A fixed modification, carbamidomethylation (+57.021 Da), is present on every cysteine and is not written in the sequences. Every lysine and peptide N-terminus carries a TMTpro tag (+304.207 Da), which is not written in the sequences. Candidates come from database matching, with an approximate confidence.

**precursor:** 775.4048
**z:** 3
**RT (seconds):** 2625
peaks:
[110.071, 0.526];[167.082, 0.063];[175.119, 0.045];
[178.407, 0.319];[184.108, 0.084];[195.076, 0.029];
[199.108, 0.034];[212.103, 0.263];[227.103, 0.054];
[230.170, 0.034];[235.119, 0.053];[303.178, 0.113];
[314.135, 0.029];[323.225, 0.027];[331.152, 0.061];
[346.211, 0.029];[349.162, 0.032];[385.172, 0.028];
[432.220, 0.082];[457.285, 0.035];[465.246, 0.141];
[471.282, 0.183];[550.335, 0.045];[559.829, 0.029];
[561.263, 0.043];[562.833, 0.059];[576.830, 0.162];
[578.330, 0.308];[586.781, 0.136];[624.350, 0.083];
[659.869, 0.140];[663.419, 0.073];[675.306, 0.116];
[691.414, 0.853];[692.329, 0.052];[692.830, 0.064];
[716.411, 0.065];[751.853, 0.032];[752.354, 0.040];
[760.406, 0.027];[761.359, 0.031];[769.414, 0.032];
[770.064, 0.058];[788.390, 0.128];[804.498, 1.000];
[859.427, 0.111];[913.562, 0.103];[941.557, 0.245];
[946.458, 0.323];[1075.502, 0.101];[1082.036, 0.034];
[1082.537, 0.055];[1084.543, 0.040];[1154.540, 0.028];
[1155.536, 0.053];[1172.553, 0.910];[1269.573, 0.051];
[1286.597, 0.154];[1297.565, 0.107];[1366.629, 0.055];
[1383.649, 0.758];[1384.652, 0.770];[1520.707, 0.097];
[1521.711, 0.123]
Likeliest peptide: CLLIHPNPESALNEEAGR
P(correct): 0.99
Modifications: only the fixed ones
Molecular formula: C93[13C]7H163N27[15N]2O32S
Calculated monoisotopic mass: 2323.1915 Da
Precursor error: +0.5 ppm
Explained intensity: 87%
Bond coverage: 16 of 17
From protein: Ubiquitin-conjugating enzyme E2 S (UBE2S, Q16763)
Position in protein: 118-135
Taxon: Homo sapiens
Fragment annotation: {"y(1) +R": 175.119, "y(3) +AG": 303.178, "y(4) +E": 432.220, "y(5) +E": 561.263, "y(6) +N": 675.306, "y(7) +L": 788.390, "y(8) +A": 859.427, "y(9) +S": 946.458, "y(10) +E": 1075.502, "y(11) +P": 1172.553, "y(11)++": 586.781, "y(12) +N": 1286.597, "y(13) +P": 1383.649, "y(13)++": 692.329, "y(14) +H": 1520.707, "b(1) +C": 465.246, "b(2) +L": 578.330, "b(3) +L": 691.414, "b(4) +I": 804.498, "b(5) +H": 941.557, "b(5)++": 471.282, "b(7)++ +PN": 576.830, "y(11)-H2O": 1154.540, "y(11)-NH3": 1155.536, "y(12)-NH3": 1269.573, "y(13)-NH3": 1366.629, "y(14)-H2O++": 751.853, "b(11)-NH3++": 760.406, "a(2)": 550.335, "a(3)": 663.419, "a(5)": 913.562, "int(PN-CO)": 184.108, "int(PE-CO)": 199.108, "int(PN)": 212.103, "int(PE)": 227.103, "int(HP)": 235.119, "int(PES)": 314.135, "int(HPN)": 349.162, "int(PESA)": 385.172, "H immonium": 110.071, "y(13)++ 13C": 692.830, "y(14)-H2O++ 13C": 752.354, "y(13) 13C": 1384.652, "y(14) 13C": 1521.711}

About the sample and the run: Biological source: Homo sapiens. Conditions of this sample: strain: HCT116; material: cell lysate; extract: soluble fraction after 48-58 °C heat gradient; multiplexed treatments: water control, O-acetyl-ADP-ribose, ADP-ribose, nicotinamide, NAD, AMP (1 mM each). The protease used was trypsin. Fragmentation: HCD; instrument: Orbitrap Fusion Lumos.